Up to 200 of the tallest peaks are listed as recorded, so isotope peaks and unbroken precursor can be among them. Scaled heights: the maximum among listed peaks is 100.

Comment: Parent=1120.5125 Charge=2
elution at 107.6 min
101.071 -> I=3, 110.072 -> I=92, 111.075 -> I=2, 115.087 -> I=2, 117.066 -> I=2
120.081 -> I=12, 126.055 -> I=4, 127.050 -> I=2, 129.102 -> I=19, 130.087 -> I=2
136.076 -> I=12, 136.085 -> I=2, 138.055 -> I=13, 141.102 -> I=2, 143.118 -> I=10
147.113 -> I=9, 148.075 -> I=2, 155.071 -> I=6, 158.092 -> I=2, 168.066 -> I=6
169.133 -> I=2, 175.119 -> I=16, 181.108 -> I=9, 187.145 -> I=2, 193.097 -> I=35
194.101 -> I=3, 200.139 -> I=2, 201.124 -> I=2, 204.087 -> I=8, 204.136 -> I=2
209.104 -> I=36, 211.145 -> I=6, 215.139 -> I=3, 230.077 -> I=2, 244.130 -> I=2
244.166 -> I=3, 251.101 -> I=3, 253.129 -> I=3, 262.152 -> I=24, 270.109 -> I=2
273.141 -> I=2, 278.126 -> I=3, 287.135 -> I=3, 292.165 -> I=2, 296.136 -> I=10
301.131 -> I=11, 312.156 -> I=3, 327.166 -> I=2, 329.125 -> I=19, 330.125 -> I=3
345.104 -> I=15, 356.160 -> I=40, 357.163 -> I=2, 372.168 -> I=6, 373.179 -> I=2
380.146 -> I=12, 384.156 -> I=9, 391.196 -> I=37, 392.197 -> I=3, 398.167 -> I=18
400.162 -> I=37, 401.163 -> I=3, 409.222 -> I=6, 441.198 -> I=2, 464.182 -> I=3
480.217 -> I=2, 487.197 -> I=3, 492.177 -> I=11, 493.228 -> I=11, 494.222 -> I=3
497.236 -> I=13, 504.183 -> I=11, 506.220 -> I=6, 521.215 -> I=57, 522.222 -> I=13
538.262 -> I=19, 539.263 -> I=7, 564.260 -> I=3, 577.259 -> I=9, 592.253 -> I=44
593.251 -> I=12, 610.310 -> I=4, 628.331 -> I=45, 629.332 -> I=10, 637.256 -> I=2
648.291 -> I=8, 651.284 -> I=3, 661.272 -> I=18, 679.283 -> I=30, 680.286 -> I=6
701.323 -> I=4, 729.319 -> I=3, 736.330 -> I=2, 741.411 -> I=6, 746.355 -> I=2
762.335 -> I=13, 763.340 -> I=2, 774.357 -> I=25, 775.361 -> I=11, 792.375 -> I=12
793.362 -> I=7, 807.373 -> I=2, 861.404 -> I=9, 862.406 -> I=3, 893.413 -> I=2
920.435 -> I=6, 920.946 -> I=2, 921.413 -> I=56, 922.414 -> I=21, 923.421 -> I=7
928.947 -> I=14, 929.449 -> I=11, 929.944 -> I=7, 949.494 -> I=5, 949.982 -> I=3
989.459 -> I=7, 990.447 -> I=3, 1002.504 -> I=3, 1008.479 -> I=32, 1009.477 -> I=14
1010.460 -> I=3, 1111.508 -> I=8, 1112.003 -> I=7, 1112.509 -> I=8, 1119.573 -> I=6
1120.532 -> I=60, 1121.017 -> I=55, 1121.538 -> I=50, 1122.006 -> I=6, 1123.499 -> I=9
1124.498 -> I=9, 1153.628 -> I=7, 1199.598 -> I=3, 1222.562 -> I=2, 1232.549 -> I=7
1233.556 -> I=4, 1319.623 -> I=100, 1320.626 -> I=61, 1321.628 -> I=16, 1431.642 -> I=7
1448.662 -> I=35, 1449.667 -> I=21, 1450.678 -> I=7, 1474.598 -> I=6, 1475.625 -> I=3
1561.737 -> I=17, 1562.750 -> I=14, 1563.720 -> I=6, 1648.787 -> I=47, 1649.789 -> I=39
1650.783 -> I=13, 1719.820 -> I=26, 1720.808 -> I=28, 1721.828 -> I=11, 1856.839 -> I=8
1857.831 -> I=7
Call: (cam)-YYHASLEPVDFVNAADESR, probability 0.90
PTMs: carbamidomethylation on the N-terminus
Chemical formula: C99H142N26O34
Monoisotopic mass: 2239.0182 Da
Precursor mass error: -3.4 ppm
Matched intensity: 66%
Bond coverage: 18 of 18
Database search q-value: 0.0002
Protein: Serpin B13 (SERPINB13, Q9UIV8)
Position in protein: 127-145
Observed mass: 2239.010 Da
Fragment ions: y1 = 175.119 | y2 = 262.152 | y3 = 391.196 | y4 = 506.220 | y5 = 577.259 | y6 = 648.291 | y7 = 762.335 | y8 = 861.404 | y9 = 1008.479 | y10 = 1123.499 | y11 = 1222.562 | y12 = 1319.623 | y13 = 1448.662 | y14 = 1561.737 | y15 = 1648.787 | y16 = 1719.820 | y17(2+) = 928.947 | y18(2+) = 1010.460 | b2 = 384.156 | b3 = 521.215 | b4 = 592.253 | b5 = 679.283 | b6 = 792.375 | b7 = 921.413 | b10 = 1232.549 | y1-17 = 158.092 | y3-18 = 373.179 | y13-17 = 1431.642 | y17-17(2+) = 920.435 | b5-18 = 661.272 | b6-18 = 774.357 | a1 = 193.097 | a2 = 356.160 | a3 = 493.228 | a4 = 564.260 | a7 = 893.413 | p-18(2+) = 1111.508 | internal-HA-28 = 181.108 | internal-SL = 201.124 | internal-HA = 209.104 | internal-HAS-18 = 278.126 | internal-HAS = 296.136 | internal-YH = 301.131 | internal-PVD = 312.156 | internal-YHA = 372.168 | internal-HASL = 409.222 | internal-EPVD = 441.198 | immonium H = 110.072 | immonium F = 120.081 | immonium Y = 136.076 | immonium H M+1 = 111.075 | a1 M+1 = 194.101 | a2 M+1 = 357.163 | y3 M+1 = 392.197 | b3 M+1 = 522.222 | b4 M+1 = 593.251 | b5 M+1 = 680.286 | y7 M+1 = 763.340 | b6-18 M+1 = 775.361 | y8 M+1 = 862.406 | b7 M+1 = 922.414 | b7 M+2 = 923.421 | y17(2+) M+1 = 929.449 | y17(2+) M+2 = 929.944 | y9 M+1 = 1009.477 | p-18(2+) M+1 = 1112.003 | p-18(2+) M+2 = 1112.509 | y10 M+1 = 1124.498 | b10 M+1 = 1233.556 | y12 M+1 = 1320.626 | y12 M+2 = 1321.628 | y13 M+1 = 1449.667 | y13 M+2 = 1450.678 | y14 M+1 = 1562.750 | y15 M+1 = 1649.789 | y15 M+2 = 1650.783

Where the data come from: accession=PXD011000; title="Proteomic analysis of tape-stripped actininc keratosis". The biological source of the sample is Homo sapiens. Recorded for this sample: material: skin stratum corneum (tape strip); clinical group: actinic keratosis lesion. Protein cleavage by trypsin. Spectra were recorded on Q Exactive using HCD fragmentation.